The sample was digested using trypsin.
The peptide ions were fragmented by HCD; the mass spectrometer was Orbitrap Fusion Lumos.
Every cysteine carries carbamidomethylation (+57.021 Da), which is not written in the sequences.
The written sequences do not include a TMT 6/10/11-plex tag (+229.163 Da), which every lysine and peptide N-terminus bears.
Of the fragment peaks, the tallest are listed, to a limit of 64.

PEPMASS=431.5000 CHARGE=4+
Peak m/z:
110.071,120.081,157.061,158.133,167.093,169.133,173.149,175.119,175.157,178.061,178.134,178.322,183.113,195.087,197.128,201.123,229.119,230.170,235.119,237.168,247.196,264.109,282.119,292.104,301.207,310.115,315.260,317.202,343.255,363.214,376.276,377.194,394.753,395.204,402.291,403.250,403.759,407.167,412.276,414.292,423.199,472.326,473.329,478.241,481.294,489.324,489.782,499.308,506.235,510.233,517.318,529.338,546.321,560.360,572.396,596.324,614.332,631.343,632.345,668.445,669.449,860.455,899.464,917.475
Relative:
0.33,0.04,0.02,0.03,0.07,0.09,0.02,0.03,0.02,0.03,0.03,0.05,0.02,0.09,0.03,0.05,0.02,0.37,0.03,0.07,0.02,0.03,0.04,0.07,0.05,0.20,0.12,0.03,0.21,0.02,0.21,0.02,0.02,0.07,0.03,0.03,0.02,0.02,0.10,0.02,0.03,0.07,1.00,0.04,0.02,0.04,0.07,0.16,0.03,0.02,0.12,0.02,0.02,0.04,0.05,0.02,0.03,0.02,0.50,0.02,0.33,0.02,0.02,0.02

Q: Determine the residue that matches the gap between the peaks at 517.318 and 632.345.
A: Spacing 115.027 -> aspartate (D), residue mass 115.027.

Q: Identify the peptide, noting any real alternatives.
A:
  ISSDLDGHPVPK (0.99)

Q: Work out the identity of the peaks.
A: 110.071: imm H, 167.093: GH-CO internal, 169.133: PV-CO internal, 195.087: GH internal, 197.128: PV internal, 201.123: DL-CO internal, 229.119: DL internal, 230.170: tag ion, 235.119: HP internal, 237.168: y2²⁺, 310.115: DGH internal, 315.260: a1, 343.255: b1, 376.276: y1, 402.291: a2, 403.759: y5²⁺, 407.167: DGHP internal, 412.276: b2-H2O, 423.199: LDGH internal, 473.329: y2, 489.324: a3, 489.782: y7²⁺, 499.308: b3-H2O, 517.318: b3, 546.321: y8²⁺, 572.396: y3, 614.332: b4-H2O, 632.345: b4, 669.449: y4, 860.455: b6, 899.464: b7-H2O, 917.475: b7

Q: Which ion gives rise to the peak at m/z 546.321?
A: m/z 546.321 corresponds to y8²⁺, i.e. the last 8 residues (LDGHPVPK), charge 2+.

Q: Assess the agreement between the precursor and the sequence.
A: Against the calculated m/z of 431.5002, the error is -0.5 ppm.